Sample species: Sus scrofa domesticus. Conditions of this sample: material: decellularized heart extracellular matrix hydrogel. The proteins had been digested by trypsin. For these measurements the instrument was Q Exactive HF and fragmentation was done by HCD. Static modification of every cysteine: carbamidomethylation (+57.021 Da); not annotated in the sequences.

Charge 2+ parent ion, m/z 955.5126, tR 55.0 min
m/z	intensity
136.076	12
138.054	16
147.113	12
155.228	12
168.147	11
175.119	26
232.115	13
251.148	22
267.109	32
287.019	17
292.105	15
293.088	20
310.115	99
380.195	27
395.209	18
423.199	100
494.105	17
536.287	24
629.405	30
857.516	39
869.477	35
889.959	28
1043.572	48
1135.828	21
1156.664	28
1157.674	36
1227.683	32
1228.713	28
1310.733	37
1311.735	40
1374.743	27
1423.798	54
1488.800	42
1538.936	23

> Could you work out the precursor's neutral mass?
It is 1909.011 Da, since (m/z − 1.00728) × 2 gives that value.

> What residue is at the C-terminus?
Arginine, written R.

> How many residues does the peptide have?
The peptide has 16 residues.

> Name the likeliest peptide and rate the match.
- [Carbamyl]-EHLLM[Oxidation]ALADLDELLVR, probability 90%

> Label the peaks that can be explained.
175.119 -> y1 | 629.405 -> y5 | 857.516 -> y7 | 1043.572 -> y9 | 1156.664 -> y10 | 1227.683 -> y11 | 1374.743 -> y12 | 869.477 -> y15++ | 310.115 -> b2 | 423.199 -> b3 | 536.287 -> b4 | 1310.733 -> y12-CH4SO | 292.105 -> b2-H2O | 395.209 -> a3 | 1157.674 -> y10 M+1 | 1311.735 -> y12-CH4SO M+1

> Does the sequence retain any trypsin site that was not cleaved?
None present.

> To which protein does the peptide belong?
Basement membrane-specific heparan sulfate proteoglycan core protein (A0A481BCW8), residues 1483 to 1498; it is shared, with other genes numbering 14.

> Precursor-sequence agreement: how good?
+6.7 ppm, based on a calculated m/z of 955.5062.

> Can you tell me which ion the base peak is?
That peak, m/z 423.199, is b3: the first 3 residues (EHL), charge 1+.